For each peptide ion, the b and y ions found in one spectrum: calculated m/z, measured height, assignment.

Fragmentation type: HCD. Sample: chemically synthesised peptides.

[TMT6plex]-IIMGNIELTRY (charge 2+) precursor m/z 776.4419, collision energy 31
[
182.081 (2.00) y1,
338.182 (3.00) y2,
343.254 (66.99) b1,
439.230 (4.00) y3,
456.338 (39.99) b2,
552.314 (25.00) y4,
587.379 (23.00) b3,
644.400 (8.00) b4,
681.357 (6.00) y5,
685.905 (40.99) b10(2+),
758.443 (43.99) b5,
794.441 (7.00) y6,
871.527 (22.00) b6,
908.484 (6.00) y7,
965.505 (37.99) y8,
1000.570 (60.99) b7,
1096.546 (58.98) y9,
1113.654 (17.00) b8,
1209.630 (100.00) y10,
1214.702 (8.00) b9
]

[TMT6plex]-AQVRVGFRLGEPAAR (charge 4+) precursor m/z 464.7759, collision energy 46
[
175.119 (66.02) y1,
207.627 (10.00) y4(2+),
246.156 (13.00) y2,
301.207 (40.99) b1,
317.193 (26.00) y3,
342.721 (17.00) b4(2+),
381.903 (4.00) b8(3+),
392.256 (1.00) b5(2+),
414.246 (100.00) y4,
420.766 (13.00) b6(2+),
429.266 (60.01) b2,
435.251 (2.00) y8(2+),
438.605 (6.00) b10(3+),
481.619 (17.00) b11(3+),
494.301 (15.00) b7(2+),
508.785 (3.00) y9(2+),
513.970 (12.00) b12(3+),
519.299 (3.00) y14(3+),
528.334 (24.00) b3,
537.296 (20.00) y10(2+),
543.289 (4.00) y5,
586.830 (11.00) y11(2+),
600.310 (25.00) y6,
713.394 (32.01) y7,
714.415 (11.00) y13(2+),
869.495 (2.00) y8,
987.594 (2.00) b7
]

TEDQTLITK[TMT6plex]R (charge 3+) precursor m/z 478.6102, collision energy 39
[
175.119 (100.00) y1,
231.098 (22.00) b2,
266.692 (3.00) y2(2+),
317.216 (14.00) y3(2+),
346.124 (3.00) b3,
373.758 (17.00) y4(2+),
430.300 (23.00) y5(2+),
480.824 (38.99) y6(2+),
544.853 (54.00) y7(2+),
602.367 (93.02) y8(2+),
633.424 (4.00) y3,
666.888 (23.00) y9(2+),
746.509 (6.00) y4
]

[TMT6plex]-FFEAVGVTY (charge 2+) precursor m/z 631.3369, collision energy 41
[
182.081 (37.01) y1,
283.129 (25.00) y2,
377.239 (26.00) b1,
524.307 (21.00) b2,
653.350 (91.99) b3,
724.387 (100.00) b4,
823.455 (28.00) b5,
880.477 (56.01) b6,
979.545 (2.00) b7
]

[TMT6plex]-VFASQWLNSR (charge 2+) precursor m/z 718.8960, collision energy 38
[
175.119 (58.98) y1,
262.151 (16.00) y2,
329.239 (100.00) b1,
376.194 (7.00) y3,
476.307 (42.99) b2,
489.278 (11.00) y4,
547.344 (29.00) b3,
634.376 (23.00) b4,
675.357 (11.00) y5,
762.435 (75.00) b5,
890.448 (27.00) y7,
948.514 (32.01) b6,
961.485 (26.00) y8,
1061.598 (14.00) b7,
1108.553 (66.99) y9,
1262.673 (22.00) b9
]

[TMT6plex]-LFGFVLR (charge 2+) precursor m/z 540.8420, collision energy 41
[
175.119 (98.00) y1,
288.203 (9.00) y2,
343.254 (34.01) b1,
387.271 (4.00) y3,
490.323 (16.00) b2,
534.340 (3.00) y4,
547.344 (62.99) b3,
591.361 (13.00) y5,
694.413 (100.00) b4,
738.430 (34.01) y6,
793.481 (35.01) b5
]

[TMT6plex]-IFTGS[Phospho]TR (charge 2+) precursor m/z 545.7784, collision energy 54
[
175.119 (100.00) y1,
276.167 (21.00) y2,
343.254 (74.02) b1,
490.323 (29.00) b2,
591.370 (7.00) b3,
648.392 (3.00) b4
]

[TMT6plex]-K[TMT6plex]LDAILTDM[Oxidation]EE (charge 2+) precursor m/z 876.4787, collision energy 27
[
148.060 (1.00) y1,
277.103 (3.00) y2,
424.138 (18.99) y3,
500.334 (35.01) b5(2+),
539.165 (8.00) y4,
556.876 (41.99) b6(2+),
587.428 (8.00) b1,
607.400 (21.00) b7(2+),
640.213 (10.00) y5,
664.913 (100.00) b8(2+),
700.512 (4.00) b2,
738.431 (23.00) b9(2+),
753.297 (8.00) y6,
802.952 (31.01) b10(2+),
815.539 (22.00) b3,
866.381 (1.00) y7,
886.576 (8.00) b4,
937.418 (3.00) y8,
999.660 (15.00) b5,
1112.744 (12.00) b6,
1213.792 (4.00) b7,
1328.819 (3.00) b8
]

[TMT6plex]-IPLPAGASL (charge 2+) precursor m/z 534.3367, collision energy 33
[
132.102 (17.00) y1,
219.134 (54.00) y2,
343.254 (37.01) b1,
440.307 (4.00) b2,
515.282 (6.00) y6,
553.391 (100.00) b3,
721.481 (22.00) b5,
778.502 (47.00) b6,
849.540 (29.00) b7,
936.572 (4.00) b8
]

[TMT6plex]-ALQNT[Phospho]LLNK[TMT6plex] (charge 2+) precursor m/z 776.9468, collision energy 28
[
301.207 (50.98) b1,
376.276 (56.98) y1,
414.291 (46.00) b2,
490.319 (54.00) y2,
542.350 (38.99) b3,
603.403 (47.00) y3,
656.393 (28.00) b4,
716.487 (100.00) y4,
837.407 (4.00) b5,
897.501 (3.00) y5,
950.491 (2.00) b6,
1011.544 (5.00) y6,
1063.575 (13.00) b7,
1177.618 (11.00) b8,
1252.686 (6.00) y8
]

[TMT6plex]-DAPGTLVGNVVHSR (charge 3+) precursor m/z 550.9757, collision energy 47
[
175.119 (26.00) y1,
200.109 (5.00) y3(2+),
249.643 (2.00) y4(2+),
262.151 (18.99) y2,
345.197 (52.98) b1,
399.210 (26.00) y3,
416.234 (100.00) b2,
498.278 (29.00) y4,
513.287 (8.00) b3,
570.308 (52.00) b4,
597.347 (9.00) y5,
671.356 (74.02) b5,
711.390 (8.00) y6,
768.411 (40.99) y7,
784.440 (17.00) b6,
867.480 (12.00) y8,
883.509 (1.00) b7,
940.530 (1.00) b8,
980.564 (2.00) y9
]

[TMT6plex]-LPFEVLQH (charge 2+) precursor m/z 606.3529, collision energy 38
[
156.077 (100.00) y1,
284.135 (7.00) y2,
343.254 (56.98) b1,
397.219 (5.00) y3,
440.307 (3.00) b2,
496.288 (2.00) y4,
587.375 (13.00) b3,
716.418 (77.00) b4,
815.486 (56.98) b5,
869.452 (3.00) y7,
928.570 (26.00) b6,
1056.629 (9.00) b7
]

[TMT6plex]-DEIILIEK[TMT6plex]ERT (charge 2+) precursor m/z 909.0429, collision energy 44
[
276.167 (12.00) y2,
345.197 (89.99) b1,
405.209 (3.00) y3,
474.240 (100.00) b2,
559.343 (18.99) y7(2+),
587.324 (48.00) b3,
700.408 (35.01) b4,
762.467 (10.00) y4,
813.492 (20.00) b5,
891.510 (4.00) y5,
926.576 (6.00) b6,
1004.594 (3.00) y6,
1117.678 (6.00) y7,
1472.889 (3.00) y10
]